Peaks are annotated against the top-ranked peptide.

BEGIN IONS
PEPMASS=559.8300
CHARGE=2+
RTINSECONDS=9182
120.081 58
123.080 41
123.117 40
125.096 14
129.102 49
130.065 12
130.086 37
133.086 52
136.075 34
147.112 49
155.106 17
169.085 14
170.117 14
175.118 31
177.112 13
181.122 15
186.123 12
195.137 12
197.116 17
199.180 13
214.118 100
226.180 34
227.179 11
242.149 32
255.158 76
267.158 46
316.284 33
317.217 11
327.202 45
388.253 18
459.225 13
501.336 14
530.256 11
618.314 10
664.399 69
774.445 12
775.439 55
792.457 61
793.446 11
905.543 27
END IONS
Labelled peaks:
147.112 → y1+ +K
317.217 → y3+ +AV
388.253 → y4+ +A
501.336 → y5+ +L
664.399 → y6+ +Y
792.457 → y7+ +Q
905.543 → y8+ +L
214.118 → b2+ +(carb)-GL
327.202 → b3+ +L
618.314 → b5+ +QY
129.102 → y1-H2O+
130.086 → y1-NH3+
775.439 → y7-NH3+
186.123 → a2+
242.149 → int LQ
136.075 → immonium Y
Proposed peptide: (carb)-GLLQYLAAVK
Confidence: 99%
Modified residues: carbamylation on the N-terminus; Chemical formula: C52H87N13O14; Calculated monoisotopic mass: 1117.6495 Da; Mass error: -3.7 ppm; Share of listed intensity explained: 51%; Protein's organism: Homo sapiens; Stretches of unproven order: G1-L2, A8-V9

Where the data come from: Species: Homo sapiens. The sample: run type: fraction series; strain: HEK293; material: cells; dose: 1 mg peptide; fraction: 04. Protein cleavage by trypsin. MS/MS fragmentation: HCD.